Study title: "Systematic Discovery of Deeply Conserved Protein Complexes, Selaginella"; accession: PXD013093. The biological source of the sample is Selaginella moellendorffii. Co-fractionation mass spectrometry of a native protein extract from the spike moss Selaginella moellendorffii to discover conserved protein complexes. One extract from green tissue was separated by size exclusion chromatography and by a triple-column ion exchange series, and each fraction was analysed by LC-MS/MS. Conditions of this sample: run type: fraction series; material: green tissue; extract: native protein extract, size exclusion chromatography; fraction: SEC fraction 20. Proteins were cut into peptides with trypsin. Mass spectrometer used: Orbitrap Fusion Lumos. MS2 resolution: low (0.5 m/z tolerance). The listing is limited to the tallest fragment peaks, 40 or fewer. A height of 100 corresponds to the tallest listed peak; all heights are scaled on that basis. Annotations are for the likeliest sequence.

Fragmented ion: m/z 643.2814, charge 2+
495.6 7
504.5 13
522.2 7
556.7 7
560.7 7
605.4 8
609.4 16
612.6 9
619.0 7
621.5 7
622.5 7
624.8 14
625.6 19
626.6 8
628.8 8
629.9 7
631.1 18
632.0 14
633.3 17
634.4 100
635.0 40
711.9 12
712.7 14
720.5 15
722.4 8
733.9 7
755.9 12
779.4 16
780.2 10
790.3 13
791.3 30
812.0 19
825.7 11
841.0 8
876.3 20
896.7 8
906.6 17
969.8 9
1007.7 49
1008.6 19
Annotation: y5 605.4; y6 720.5; y8 906.6; y9 1007.7; y9++ 504.5; y9-H2O++ 495.6; p-H2O++ 634.4; y9 13C 1008.6
Peptide: FMTGEDGMELR - probable
PTMs: none